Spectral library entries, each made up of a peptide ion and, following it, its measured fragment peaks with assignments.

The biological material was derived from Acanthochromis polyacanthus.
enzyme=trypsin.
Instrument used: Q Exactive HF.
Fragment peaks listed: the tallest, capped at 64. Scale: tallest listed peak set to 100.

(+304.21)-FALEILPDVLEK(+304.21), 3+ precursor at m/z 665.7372
<peaks>
1203.690 | 6 <b8+>
1027.592 | 7
1026.609 | 10
1025.599 | 7
1004.590 | 32 <y6+>
991.614 | 22 <b6+>
955.554 | 3
912.521 | 3
907.539 | 6 <y5+>
878.526 | 51 <b5+>
850.532 | 3 <a5+>
792.517 | 10 <y4+>
765.442 | 100 <b4+>
764.442 | 5
741.459 | 3
737.452 | 5 <a4+>
693.444 | 29 <y3+>
655.410 | 3
648.737 | 3
636.400 | 32 <b3+>
580.359 | 41 <y2+>
569.807 | 3
562.350 | 9 <y2-H2O+>
523.317 | 28 <b2+>
508.340 | 3
452.271 | 20
451.317 | 55 <y1+>
425.244 | 6
424.288 | 3 <a1+>
418.294 | 11
397.245 | 5
376.247 | 7
326.172 | 3 <int LPD>
312.154 | 32 <int PDV>
305.210 | 16 <cleaved tag>
284.161 | 9
243.134 | 7 <int LE>
227.103 | 6
223.202 | 10
221.193 | 6
219.194 | 40
213.087 | 65 <int PD>
212.623 | 3
205.190 | 15
203.184 | 8
201.183 | 43
185.092 | 11 <int PD-CO>
175.119 | 8
166.102 | 6
165.118 | 3
163.098 | 6
162.095 | 3
161.111 | 9
160.088 | 8
159.105 | 3
149.117 | 10
147.108 | 15
145.110 | 19
143.100 | 18
141.103 | 11
140.144 | 3
139.086 | 11
136.076 | 5
102.055 | 11 <imm(E)>
</peaks>
Assignment confidence: near certain

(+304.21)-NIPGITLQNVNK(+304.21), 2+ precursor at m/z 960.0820
<peaks>
1614.930 | 9
1613.842 | 3
1597.897 | 2
1500.882 | 3 <y11+>
1486.813 | 3
1484.813 | 2
1387.820 | 24 <y10+>
1371.778 | 2
1370.803 | 3 <y10-NH3+>
1354.786 | 2 <b10+>
1255.739 | 3 <b9+>
1141.678 | 2 <b8+>
1120.654 | 5 <y7+>
1083.609 | 5
1019.621 | 3 <y6+>
1013.620 | 3 <b7+>
938.500 | 2
937.513 | 3
906.525 | 3 <y5+>
900.545 | 3 <b6+>
882.528 | 2 <b6-H2O+>
824.474 | 5
823.472 | 4
799.496 | 7 <b5+>
778.470 | 7 <y4+>
771.499 | 2 <a5+>
724.398 | 2
686.409 | 5 <b4+>
664.432 | 4 <y3+>
610.353 | 2 <int PGITLQ>
565.360 | 14 <y2+>
532.338 | 53 <b2+>
531.332 | 4
504.342 | 32 <a2+>
451.317 | 18 <y1+>
434.253 | 11
433.267 | 2
427.292 | 2
419.253 | 100 <b1+>
418.246 | 5
391.258 | 4 <a1+>
388.285 | 2
351.203 | 2
330.148 | 2
305.210 | 12 <cleaved tag>
223.201 | 8
221.194 | 4
219.194 | 25
205.190 | 14
203.184 | 7
201.183 | 39
188.110 | 3
175.119 | 2
165.117 | 3
161.111 | 8
159.104 | 2
157.097 | 3
149.117 | 10
147.108 | 11
145.110 | 18
143.100 | 16
141.103 | 8
141.091 | 4
139.087 | 9
</peaks>
Assignment confidence: near certain

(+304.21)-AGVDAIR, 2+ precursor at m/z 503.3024
<peaks>
865.503 | 5
861.497 | 14
859.494 | 5
857.475 | 10
843.477 | 5
787.422 | 10
718.399 | 15 <b5+>
701.397 | 55
647.363 | 22 <b4+>
630.357 | 12 <y6+>
532.333 | 4 <b3+>
519.306 | 4
487.299 | 15
474.267 | 3 <y4+>
456.291 | 10
433.267 | 12 <b2+>
404.280 | 5
376.246 | 22 <b1+>
359.240 | 49 <y3+>
343.161 | 4 <int GVDA>
328.211 | 6
305.210 | 6 <cleaved tag>
223.200 | 5
221.196 | 3
219.195 | 25
213.163 | 3
212.751 | 5
205.191 | 18
203.184 | 6
201.183 | 39
190.117 | 17
185.128 | 4
175.119 | 100 <y1+>
166.102 | 15
165.118 | 9
163.098 | 21
162.094 | 11
161.110 | 11
160.088 | 54
159.104 | 3
158.092 | 16 <y1-NH3+>
158.080 | 3
157.109 | 4 <y1-H2O+>
157.096 | 4
149.116 | 11
147.108 | 12
145.110 | 17
143.100 | 15
141.102 | 5
139.086 | 10
112.087 | 4 <imm(R-NH3)>
</peaks>
Assignment confidence: near certain